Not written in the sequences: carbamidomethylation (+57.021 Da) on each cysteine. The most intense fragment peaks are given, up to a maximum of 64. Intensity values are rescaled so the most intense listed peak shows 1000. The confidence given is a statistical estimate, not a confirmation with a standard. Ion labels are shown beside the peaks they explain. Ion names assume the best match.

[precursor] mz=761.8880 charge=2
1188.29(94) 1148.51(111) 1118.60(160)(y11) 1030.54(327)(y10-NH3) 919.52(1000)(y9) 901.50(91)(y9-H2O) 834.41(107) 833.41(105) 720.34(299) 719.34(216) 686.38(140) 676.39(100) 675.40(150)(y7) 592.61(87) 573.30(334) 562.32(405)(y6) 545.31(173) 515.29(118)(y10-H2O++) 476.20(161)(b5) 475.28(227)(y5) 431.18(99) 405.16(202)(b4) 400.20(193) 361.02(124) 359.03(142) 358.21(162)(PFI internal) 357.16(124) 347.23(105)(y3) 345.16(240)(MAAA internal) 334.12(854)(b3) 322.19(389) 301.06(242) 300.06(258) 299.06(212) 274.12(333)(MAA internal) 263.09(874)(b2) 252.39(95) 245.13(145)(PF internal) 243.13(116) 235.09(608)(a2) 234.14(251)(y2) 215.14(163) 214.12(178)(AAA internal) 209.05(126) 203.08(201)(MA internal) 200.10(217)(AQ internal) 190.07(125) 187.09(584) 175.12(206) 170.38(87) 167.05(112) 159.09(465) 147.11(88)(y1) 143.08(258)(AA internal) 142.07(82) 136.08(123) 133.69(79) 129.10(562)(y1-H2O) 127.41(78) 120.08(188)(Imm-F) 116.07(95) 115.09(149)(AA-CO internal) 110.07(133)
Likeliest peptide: MMAAAQPFISGAISK
Confidence: near certain
Next best: none found
Mods: none
Precursor error: -4.5 ppm
Explained intensity: 57%
Source protein: Vitamin B12-dependent ribonucleotide reductase (nrdJ, A0A0K2GCN6)
Location: 853-867

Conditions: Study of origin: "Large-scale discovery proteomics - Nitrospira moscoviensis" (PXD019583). Taxonomy: Nitrospira moscoviensis. enzyme=trypsin. Mass spectrometer: Q Exactive.